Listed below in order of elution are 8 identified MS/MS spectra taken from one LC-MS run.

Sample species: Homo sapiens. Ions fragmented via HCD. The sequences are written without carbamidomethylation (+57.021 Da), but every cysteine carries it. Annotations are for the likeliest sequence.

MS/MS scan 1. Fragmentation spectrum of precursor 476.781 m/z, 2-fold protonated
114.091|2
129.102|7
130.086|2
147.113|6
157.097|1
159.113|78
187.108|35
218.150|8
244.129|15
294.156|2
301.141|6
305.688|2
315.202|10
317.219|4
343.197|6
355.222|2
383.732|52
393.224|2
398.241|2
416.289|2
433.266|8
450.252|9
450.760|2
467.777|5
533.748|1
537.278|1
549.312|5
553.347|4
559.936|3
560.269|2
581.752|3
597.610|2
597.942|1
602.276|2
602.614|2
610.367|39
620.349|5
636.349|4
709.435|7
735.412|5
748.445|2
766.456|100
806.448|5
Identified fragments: [(147.11, "y1 +K"), (218.15, "y2 +A"), (317.22, "y3 +V"), (416.29, "y4 +V"), (553.35, "y5 +H"), (610.37, "y6 +G"), (305.69, "y6^2"), (709.44, "y7 +V"), (355.22, "y7^2"), (766.46, "y8 +G"), (383.73, "y8^2"), (433.27, "y9^2 +V"), (187.11, "b2 +SV"), (244.13, "b3 +G"), (343.20, "b4 +V"), (537.28, "b6 +GH"), (636.35, "b7 +V"), (735.41, "b8 +V"), (806.45, "b9 +A"), (129.10, "y1-H2O"), (130.09, "y1-NH3"), (159.11, "a2"), (315.20, "a4"), (467.78, "p-H2O^2"), (157.10, "int VG"), (294.16, "int VGH"), (393.22, "int VGHV")]
First choice: SVGVGHVVAK
Match confidence: near certain, 99%

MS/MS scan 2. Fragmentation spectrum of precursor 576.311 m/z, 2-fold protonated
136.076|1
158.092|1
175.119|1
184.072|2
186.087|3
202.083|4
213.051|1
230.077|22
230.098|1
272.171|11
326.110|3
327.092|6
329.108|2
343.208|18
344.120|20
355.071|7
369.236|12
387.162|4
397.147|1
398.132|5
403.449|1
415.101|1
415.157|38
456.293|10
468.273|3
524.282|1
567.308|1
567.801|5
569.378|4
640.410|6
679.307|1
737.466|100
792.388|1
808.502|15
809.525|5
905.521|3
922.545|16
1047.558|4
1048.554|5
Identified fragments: [(175.12, "y1 +R"), (272.17, "y2 +P"), (343.21, "y3 +A"), (456.29, "y4 +L"), (569.38, "y5 +L"), (640.41, "y6 +A"), (737.47, "y7 +P"), (369.24, "y7^2"), (808.50, "y8 +A"), (922.55, "y9 +N"), (230.08, "b2 +ND"), (344.12, "b3 +N"), (415.16, "b4 +A"), (158.09, "y1-NH3"), (905.52, "y9-NH3"), (213.05, "b2-NH3"), (326.11, "b3-H2O"), (327.09, "b3-NH3"), (397.15, "b4-H2O"), (398.13, "b4-NH3"), (679.31, "b7-NH3"), (792.39, "b8-NH3"), (202.08, "a2"), (387.16, "a4"), (567.31, "p-H2O^2"), (567.80, "p-NH3^2"), (186.09, "int NA")]
First choice: NDNAPALLAPR
Match confidence: near certain, 99%

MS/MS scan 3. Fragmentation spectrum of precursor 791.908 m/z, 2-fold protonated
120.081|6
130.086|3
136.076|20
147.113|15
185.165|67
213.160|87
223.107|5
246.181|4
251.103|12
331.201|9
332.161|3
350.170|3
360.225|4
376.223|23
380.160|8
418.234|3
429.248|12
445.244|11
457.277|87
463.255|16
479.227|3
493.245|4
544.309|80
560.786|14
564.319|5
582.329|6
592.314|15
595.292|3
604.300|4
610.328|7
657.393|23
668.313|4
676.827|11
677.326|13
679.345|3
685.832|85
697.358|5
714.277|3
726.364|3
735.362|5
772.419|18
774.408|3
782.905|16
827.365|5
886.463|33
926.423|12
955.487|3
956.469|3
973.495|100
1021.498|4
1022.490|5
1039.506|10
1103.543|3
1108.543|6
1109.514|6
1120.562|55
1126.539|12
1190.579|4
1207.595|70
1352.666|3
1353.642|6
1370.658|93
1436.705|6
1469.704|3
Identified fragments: [(147.11, "y1 +K"), (246.18, "y2 +V"), (360.23, "y3 +N"), (457.28, "y4 +P"), (544.31, "y5 +S"), (657.39, "y6 +I"), (772.42, "y7 +D"), (886.46, "y8 +N"), (973.50, "y9 +S"), (1120.56, "y10 +F"), (560.79, "y10^2"), (1207.60, "y11 +S"), (604.30, "y11^2"), (1370.66, "y12 +Y"), (685.83, "y12^2"), (735.36, "y13^2 +V"), (213.16, "b2 +IV"), (376.22, "b3 +Y"), (463.26, "b4 +S"), (610.33, "b5 +F"), (697.36, "b6 +S"), (926.42, "b8 +ND"), (1039.51, "b9 +I"), (1126.54, "b10 +S"), (1436.71, "b13 +PNV"), (130.09, "y1-NH3"), (955.49, "y9-H2O"), (956.47, "y9-NH3"), (1103.54, "y10-NH3"), (595.29, "y11-H2O^2"), (1353.64, "y12-NH3"), (676.83, "y12-H2O^2"), (726.36, "y13-H2O^2"), (445.24, "b4-H2O"), (592.31, "b5-H2O"), (679.35, "b6-H2O"), (1021.50, "b9-H2O"), (1022.49, "b9-NH3"), (1109.51, "b10-NH3"), (185.17, "a2"), (582.33, "a5"), (782.91, "p-H2O^2"), (223.11, "int YS-CO"), (251.10, "int YS"), (332.16, "int VYS-H2O"), (350.17, "int VYS"), (120.08, "F immonium"), (136.08, "Y immonium"), (677.33, "y12-H2O^2+i")]
First choice: IVYSFSNDISPNVK
Match confidence: near certain, 99%

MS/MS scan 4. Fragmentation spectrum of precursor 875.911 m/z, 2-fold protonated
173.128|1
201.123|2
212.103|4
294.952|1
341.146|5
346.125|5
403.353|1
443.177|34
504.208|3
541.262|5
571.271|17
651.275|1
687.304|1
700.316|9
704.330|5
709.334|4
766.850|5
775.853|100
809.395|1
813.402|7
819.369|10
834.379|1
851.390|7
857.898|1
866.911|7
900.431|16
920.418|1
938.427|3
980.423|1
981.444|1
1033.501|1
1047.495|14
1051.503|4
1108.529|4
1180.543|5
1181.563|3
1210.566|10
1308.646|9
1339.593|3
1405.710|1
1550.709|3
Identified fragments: [(346.13, "y3 +PDD"), (443.18, "y4 +P"), (571.27, "y5 +K"), (700.32, "y6 +E"), (813.40, "y7 +L"), (900.43, "y8 +S"), (1047.50, "y9 +F"), (1210.57, "y10 +Y"), (1339.59, "y11 +E"), (1550.71, "y13 +PN"), (775.85, "y13^2"), (819.37, "y14^2 +S"), (201.12, "b2 +LS"), (541.26, "b5 +PNE"), (704.33, "b6 +Y"), (851.39, "b7 +F"), (938.43, "b8 +S"), (1051.50, "b9 +L"), (1180.54, "b10 +E"), (1308.65, "b11 +K"), (1405.71, "b12 +P"), (809.40, "b14^2 +PD"), (766.85, "y13-H2O^2"), (687.30, "b6-NH3"), (834.38, "b7-NH3"), (920.42, "b8-H2O"), (1033.50, "b9-H2O"), (173.13, "a2"), (866.91, "p-H2O^2"), (212.10, "int PN"), (341.15, "int PNE"), (504.21, "int PNEY"), (651.28, "int PNEYF")]
First choice: LSPNEYFSLEKPPDD
Match confidence: near certain, 99%

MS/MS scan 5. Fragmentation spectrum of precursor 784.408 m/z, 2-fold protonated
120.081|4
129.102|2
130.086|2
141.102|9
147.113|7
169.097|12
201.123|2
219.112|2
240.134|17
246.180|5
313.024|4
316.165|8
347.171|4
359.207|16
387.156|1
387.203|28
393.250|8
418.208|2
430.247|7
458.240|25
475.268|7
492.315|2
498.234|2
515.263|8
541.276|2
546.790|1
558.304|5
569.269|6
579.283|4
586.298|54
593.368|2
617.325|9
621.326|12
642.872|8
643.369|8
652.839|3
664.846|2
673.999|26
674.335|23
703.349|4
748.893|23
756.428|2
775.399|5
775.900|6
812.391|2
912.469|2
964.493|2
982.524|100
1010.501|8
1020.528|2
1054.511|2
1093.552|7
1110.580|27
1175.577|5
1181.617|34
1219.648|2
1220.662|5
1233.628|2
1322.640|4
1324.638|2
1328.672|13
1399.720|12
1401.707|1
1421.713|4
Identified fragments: [(147.11, "y1 +K"), (246.18, "y2 +V"), (393.25, "y3 +F"), (492.32, "y4 +V"), (593.37, "y5 +T"), (756.43, "y6 +Y"), (982.52, "y8 +PQ[+0.9840]"), (1110.58, "y9 +Q"), (1181.62, "y10 +A"), (1328.67, "y11 +F"), (664.85, "y11^2"), (1399.72, "y12 +A"), (748.89, "y13^2 +P"), (169.10, "b2 +AP"), (240.13, "b3 +A"), (387.20, "b4 +F"), (458.24, "b5 +A"), (586.30, "b6 +Q"), (812.39, "b8 +PQ[+0.9840]"), (1175.58, "b11 +YTV"), (1322.64, "b12 +F"), (1421.71, "b13 +V"), (129.10, "y1-H2O"), (130.09, "y1-NH3"), (1093.55, "y9-NH3"), (546.79, "y9-H2O^2"), (569.27, "b6-NH3"), (141.10, "a2"), (359.21, "a4"), (430.25, "a5"), (558.30, "a6"), (775.40, "p-H2O^2"), (775.90, "p-NH3^2"), (201.12, "int TV"), (219.11, "int AF"), (316.17, "int PAF"), (347.17, "int FAQ"), (418.21, "int AFAQ"), (515.26, "int PAFAQ"), (120.08, "F immonium")]
First choice: APAFAQPQ[+0.9840]YTVFVK
Match confidence: near certain, 99%

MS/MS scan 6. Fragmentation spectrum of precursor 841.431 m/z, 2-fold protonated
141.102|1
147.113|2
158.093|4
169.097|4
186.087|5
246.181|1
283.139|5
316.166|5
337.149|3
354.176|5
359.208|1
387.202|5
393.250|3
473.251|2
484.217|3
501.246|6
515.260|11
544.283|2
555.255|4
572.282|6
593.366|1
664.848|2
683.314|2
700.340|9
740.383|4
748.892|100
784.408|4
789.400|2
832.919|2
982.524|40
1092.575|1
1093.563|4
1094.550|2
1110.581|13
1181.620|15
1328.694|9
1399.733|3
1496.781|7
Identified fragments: [(147.11, "y1 +K"), (246.18, "y2 +V"), (393.25, "y3 +F"), (593.37, "y5 +TV"), (982.52, "y8 +PQ[+0.9840]Y"), (1110.58, "y9 +Q"), (1181.62, "y10 +A"), (1328.69, "y11 +F"), (664.85, "y11^2"), (1399.73, "y12 +A"), (1496.78, "y13 +P"), (748.89, "y13^2"), (784.41, "y14^2 +A"), (186.09, "b2 +NA"), (283.14, "b3 +P"), (354.18, "b4 +A"), (501.25, "b5 +F"), (572.28, "b6 +A"), (700.34, "b7 +Q"), (1092.58, "y9-H2O"), (1093.56, "y9-NH3"), (740.38, "y13-NH3^2"), (337.15, "b4-NH3"), (484.22, "b5-NH3"), (555.26, "b6-NH3"), (683.31, "b7-NH3"), (158.09, "a2"), (473.25, "a5"), (832.92, "p-NH3^2"), (141.10, "int AP-CO"), (169.10, "int AP"), (316.17, "int PAF"), (387.20, "int APAF"), (515.26, "int PAFAQ")]
First choice: NAPAFAQPQ[+0.9840]YTVFVK
Match confidence: near certain, 99%

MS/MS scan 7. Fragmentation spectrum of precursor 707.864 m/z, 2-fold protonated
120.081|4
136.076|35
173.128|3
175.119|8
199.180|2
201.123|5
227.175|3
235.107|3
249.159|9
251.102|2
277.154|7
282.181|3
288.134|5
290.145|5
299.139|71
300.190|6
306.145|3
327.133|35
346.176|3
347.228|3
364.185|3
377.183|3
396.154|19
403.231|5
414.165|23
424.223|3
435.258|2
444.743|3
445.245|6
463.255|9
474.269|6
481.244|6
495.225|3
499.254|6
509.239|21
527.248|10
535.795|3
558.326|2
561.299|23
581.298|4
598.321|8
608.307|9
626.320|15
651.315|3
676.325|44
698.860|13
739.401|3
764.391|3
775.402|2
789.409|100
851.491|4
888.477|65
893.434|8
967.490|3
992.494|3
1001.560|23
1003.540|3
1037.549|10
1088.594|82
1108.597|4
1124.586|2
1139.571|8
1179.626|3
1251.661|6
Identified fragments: [(175.12, "y1 +R"), (290.15, "y2 +D"), (403.23, "y3 +L"), (474.27, "y4 +A"), (561.30, "y5 +S"), (676.33, "y6 +D"), (789.41, "y7 +L"), (888.48, "y8 +V"), (444.74, "y8^2"), (1001.56, "y9 +L"), (1088.59, "y10 +S"), (1251.66, "y11 +Y"), (327.13, "b2 +YY"), (414.17, "b3 +S"), (527.25, "b4 +L"), (626.32, "b5 +V"), (739.40, "b6 +L"), (535.80, "y10-H2O^2"), (396.15, "b3-H2O"), (509.24, "b4-H2O"), (608.31, "b5-H2O"), (299.14, "a2"), (499.25, "a4"), (598.32, "a5"), (698.86, "p-H2O^2"), (173.13, "int SL-CO"), (201.12, "int SL"), (251.10, "int YS"), (282.18, "int SLV-H2O"), (300.19, "int SLV"), (346.18, "int YSL-H2O"), (364.19, "int YSL"), (463.26, "int YSLV"), (136.08, "Y immonium")]
First choice: YYSLVLDSALDR
Match confidence: near certain, 99%

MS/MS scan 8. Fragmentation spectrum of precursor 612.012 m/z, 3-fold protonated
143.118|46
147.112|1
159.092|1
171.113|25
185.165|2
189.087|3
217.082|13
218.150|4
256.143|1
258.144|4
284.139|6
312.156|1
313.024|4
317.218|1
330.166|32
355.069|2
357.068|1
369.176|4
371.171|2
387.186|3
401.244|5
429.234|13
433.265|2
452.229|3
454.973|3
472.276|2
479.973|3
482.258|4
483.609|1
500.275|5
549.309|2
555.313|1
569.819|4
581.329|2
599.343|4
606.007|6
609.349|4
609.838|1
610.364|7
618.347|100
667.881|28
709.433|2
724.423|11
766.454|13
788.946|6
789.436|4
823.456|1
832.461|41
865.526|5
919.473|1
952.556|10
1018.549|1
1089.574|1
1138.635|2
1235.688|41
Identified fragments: [(147.11, "y1 +K"), (218.15, "y2 +A"), (317.22, "y3 +V"), (610.36, "y6 +GHV"), (709.43, "y7 +V"), (766.45, "y8 +G"), (865.53, "y9 +V"), (433.27, "y9^2"), (952.56, "y10 +S"), (1138.64, "y11 +W"), (569.82, "y11^2"), (1235.69, "y12 +P"), (618.35, "y12^2"), (667.88, "y13^2 +V"), (724.42, "y14^2 +L"), (788.95, "y15^2 +E"), (832.46, "y16^2 +S"), (555.31, "y16^3"), (171.11, "b2 +AV"), (258.14, "b3 +S"), (387.19, "b4 +E"), (500.28, "b5 +L"), (599.34, "b6 +V"), (609.84, "y12-NH3^2"), (823.46, "y16-H2O^2"), (369.18, "b4-H2O"), (482.26, "b5-H2O"), (581.33, "b6-H2O"), (143.12, "a2"), (472.28, "a5"), (606.01, "p-H2O^3"), (189.09, "int SE-CO"), (217.08, "int SE"), (256.14, "int PW-CO"), (284.14, "int PW"), (312.16, "int SEL-H2O"), (330.17, "int SEL"), (371.17, "int PWS"), (429.23, "int VSEL"), (159.09, "W immonium")]
First choice: AVSELVPWSVGVGHVVAK
Match confidence: near certain, 99%